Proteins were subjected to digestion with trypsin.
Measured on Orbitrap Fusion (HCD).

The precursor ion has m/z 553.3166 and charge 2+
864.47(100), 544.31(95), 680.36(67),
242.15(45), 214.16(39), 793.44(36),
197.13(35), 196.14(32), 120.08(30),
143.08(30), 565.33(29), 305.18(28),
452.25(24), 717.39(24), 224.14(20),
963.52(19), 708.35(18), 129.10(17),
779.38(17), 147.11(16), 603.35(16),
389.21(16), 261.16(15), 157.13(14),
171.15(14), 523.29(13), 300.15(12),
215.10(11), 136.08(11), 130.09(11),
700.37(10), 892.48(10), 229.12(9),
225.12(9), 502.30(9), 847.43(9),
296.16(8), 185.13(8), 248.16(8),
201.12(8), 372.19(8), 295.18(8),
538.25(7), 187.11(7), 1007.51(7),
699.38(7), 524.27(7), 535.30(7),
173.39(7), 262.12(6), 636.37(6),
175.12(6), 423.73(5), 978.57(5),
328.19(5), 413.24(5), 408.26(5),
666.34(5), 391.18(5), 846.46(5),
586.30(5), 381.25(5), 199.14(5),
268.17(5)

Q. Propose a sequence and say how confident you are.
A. QLALDLFGTK
Probability correct: 0.99
Other contenders: none

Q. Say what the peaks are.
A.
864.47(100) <unassigned>, 544.31(95) <precursor-H2O^2+>, 680.36(67) <y6>,
242.15(45) <b2>, 214.16(39) <a2>, 793.44(36) <y7>,
197.13(35) <unassigned>, 196.14(32) <unassigned>, 120.08(30) <imm(F)>,
143.08(30) <unassigned>, 565.33(29) <y5>, 305.18(28) <y3>,
452.25(24) <y4>, 717.39(24) <unassigned>, 224.14(20) <b2-H2O>,
963.52(19) <unassigned>, 708.35(18) <unassigned>, 129.10(17) <y1-H2O>,
779.38(17) <unassigned>, 147.11(16) <y1>, 603.35(16) <unassigned>,
389.21(16) <unassigned>, 261.16(15) <unassigned>, 157.13(14) <internal-LA-CO>,
171.15(14) <unassigned>, 523.29(13) <b5-H2O>, 300.15(12) <internal-ALD>,
215.10(11) <unassigned>, 136.08(11) <unassigned>, 130.09(11) <y1-NH3>,
700.37(10) <unassigned>, 892.48(10) <unassigned>, 229.12(9) <internal-LD>,
225.12(9) <b2-NH3>, 502.30(9) <unassigned>, 847.43(9) <unassigned>,
296.16(8) <b3-NH3>, 185.13(8) <internal-LA>, 248.16(8) <y2>,
201.12(8) <internal-LD-CO>, 372.19(8) <unassigned>, 295.18(8) <b3-H2O>,
538.25(7) <unassigned>, 187.11(7) <unassigned>, 1007.51(7) <unassigned>,
699.38(7) <unassigned>, 524.27(7) <b5-NH3>, 535.30(7) <unassigned>,
173.39(7) <unassigned>, 262.12(6) <unassigned>, 636.37(6) <b6-H2O>,
175.12(6) <unassigned>, 423.73(5) <unassigned>, 978.57(5) <unassigned>,
328.19(5) <unassigned>, 413.24(5) <internal-LALD>, 408.26(5) <b4-H2O>,
666.34(5) <unassigned>, 391.18(5) <unassigned>, 846.46(5) <unassigned>,
586.30(5) <unassigned>, 381.25(5) <unassigned>, 199.14(5) <unassigned>,
268.17(5) <unassigned>

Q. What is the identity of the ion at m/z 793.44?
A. m/z 793.44 is labelled y7, which refers to the last 7 residues (LDLFGTK), charge 1+.

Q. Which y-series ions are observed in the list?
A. y1, y2, y3, y4, y5, y6 and y7.

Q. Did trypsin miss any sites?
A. Zero missed sites.

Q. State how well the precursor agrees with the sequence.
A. A theoretical m/z of 553.3162 puts the error at +0.7 ppm.